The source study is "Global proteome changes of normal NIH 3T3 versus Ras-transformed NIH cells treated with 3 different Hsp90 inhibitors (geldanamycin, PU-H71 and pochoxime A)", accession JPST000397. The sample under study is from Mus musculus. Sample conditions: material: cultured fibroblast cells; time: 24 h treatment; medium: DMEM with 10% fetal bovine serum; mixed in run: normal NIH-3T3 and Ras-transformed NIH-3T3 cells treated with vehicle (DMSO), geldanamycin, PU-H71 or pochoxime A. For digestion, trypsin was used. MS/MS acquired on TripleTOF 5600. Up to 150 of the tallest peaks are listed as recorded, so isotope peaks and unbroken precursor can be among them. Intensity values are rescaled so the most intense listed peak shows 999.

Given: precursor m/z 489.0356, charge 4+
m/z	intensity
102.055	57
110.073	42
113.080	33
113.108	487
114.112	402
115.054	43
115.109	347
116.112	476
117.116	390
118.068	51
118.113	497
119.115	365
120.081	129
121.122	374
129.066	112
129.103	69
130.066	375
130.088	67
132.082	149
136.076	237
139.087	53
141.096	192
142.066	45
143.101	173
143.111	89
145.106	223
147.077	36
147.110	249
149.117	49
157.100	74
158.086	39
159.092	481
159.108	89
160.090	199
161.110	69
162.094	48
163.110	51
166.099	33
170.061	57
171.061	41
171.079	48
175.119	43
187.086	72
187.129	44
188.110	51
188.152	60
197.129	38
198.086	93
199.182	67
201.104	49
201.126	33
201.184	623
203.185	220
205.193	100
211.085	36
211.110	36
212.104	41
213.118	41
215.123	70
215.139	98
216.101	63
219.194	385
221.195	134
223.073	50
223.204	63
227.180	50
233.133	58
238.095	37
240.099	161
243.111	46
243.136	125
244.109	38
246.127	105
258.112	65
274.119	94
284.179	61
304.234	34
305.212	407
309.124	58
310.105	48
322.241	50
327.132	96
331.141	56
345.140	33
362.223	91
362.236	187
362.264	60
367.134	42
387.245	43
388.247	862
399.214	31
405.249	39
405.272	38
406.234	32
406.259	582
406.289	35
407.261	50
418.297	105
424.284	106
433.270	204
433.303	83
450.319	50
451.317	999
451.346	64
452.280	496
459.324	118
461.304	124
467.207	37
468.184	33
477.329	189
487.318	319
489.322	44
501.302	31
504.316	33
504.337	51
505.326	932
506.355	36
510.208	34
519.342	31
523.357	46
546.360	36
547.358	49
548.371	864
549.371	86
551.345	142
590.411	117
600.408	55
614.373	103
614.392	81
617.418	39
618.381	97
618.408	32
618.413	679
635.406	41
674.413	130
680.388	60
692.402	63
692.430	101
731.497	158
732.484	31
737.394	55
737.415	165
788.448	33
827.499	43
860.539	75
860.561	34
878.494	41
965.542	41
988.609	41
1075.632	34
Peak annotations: 451.317 = y1 +K[iTRAQ8plex]; 548.371 = y2 +P; 635.406 = y3 +S; 692.430 = y4 +G; 965.542 = y6 +SW; 406.259 = b1 +[iTRAQ8plex]-T; 505.326 = b2 +V; 618.413 = b3 +I; 731.497 = b4 +I; 860.539 = b5 +E; 1075.632 = b7 +QS; 618.381 = y3-NH3; 674.413 = y4-H2O; 487.318 = b2-H2O; 600.408 = b3-H2O; 477.329 = a2; 590.411 = a3; 327.132 = EQS-H2O internal; 331.141 = SWG internal; 345.140 = EQS internal; 102.055 = imm(E); 159.092 = imm(W); 305.212 = whole tag; 113.108 = reporter; 114.112 = reporter; 115.109 = reporter; 116.112 = reporter; 117.116 = reporter; 118.113 = reporter; 119.115 = reporter; 121.122 = reporter; 407.261 = b1 isotope; 549.371 = y2 isotope
Sequences that fit:
1) [iTRAQ8plex]-TVIIEQSWGSPK[iTRAQ8plex] [very strong, 99%]
Calculated monoisotopic mass: 1952.1192 Da; Precursor mass error: -3.0 ppm; Intensity explained: 48%; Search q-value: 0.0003; Source protein: 60 kDa heat shock protein, mitochondrial (Hspd1, P63038); Residues: 61-72; Measured neutral mass: 1952.113 Da; Order taken from the database: none